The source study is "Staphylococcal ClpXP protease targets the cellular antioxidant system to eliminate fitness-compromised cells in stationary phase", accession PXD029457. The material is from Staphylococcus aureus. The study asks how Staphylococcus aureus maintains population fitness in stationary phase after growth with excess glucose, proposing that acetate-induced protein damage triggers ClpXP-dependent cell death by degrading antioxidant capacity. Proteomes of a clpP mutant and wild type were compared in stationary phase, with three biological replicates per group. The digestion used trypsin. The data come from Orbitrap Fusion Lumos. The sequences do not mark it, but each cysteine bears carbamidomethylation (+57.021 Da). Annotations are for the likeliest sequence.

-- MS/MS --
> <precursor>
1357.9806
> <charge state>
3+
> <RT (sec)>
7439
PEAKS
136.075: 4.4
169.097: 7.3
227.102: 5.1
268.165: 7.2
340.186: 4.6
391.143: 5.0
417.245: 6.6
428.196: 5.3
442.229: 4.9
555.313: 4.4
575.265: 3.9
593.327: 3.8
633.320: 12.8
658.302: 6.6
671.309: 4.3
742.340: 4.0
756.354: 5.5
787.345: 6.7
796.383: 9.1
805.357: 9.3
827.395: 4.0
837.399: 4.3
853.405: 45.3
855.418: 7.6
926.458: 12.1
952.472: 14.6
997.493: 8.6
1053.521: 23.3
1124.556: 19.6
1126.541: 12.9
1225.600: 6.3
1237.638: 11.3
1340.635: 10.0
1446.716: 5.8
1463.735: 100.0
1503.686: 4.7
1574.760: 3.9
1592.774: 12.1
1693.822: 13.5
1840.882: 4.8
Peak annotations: 136.08 [imm(Y)], 169.10 [int PA], 227.10 [int EP], 268.17 [int PAV], 340.19 [int PEL], 417.25 [y4], 428.20 [int PAVC], 442.23 [b5], 555.31 [b6], 575.27 [int PAVCF], 633.32 [y6], 796.38 [y7], 853.41 [y8], 855.42 [b9], 926.46 [b10], 952.47 [y9], 997.49 [b11], 1053.52 [y10], 1124.56 [y11], 1126.54 [b12], 1225.60 [b13], 1237.64 [y12], 1340.64 [b14], 1446.72 [y14-NH3], 1463.74 [y14], 1503.69 [b15], 1574.76 [y15-H2O], 1592.77 [y15], 1693.82 [y16], 1840.88 [y17]
Interpretation: VAAEAIDGQAAEVDYIGMPAVCFTEPELATVGYSEAQAK (prob. 99%)
PTMs: only the fixed ones | Chemical formula: C178H275N43O62S2 | Matched intensity: 88% | Backbone bonds with an ion: 21 of 38 | Residues whose order the peaks leave open: V1-A5, D7-Q9, I16-C22, P26-E27, S34-E35, A36-K39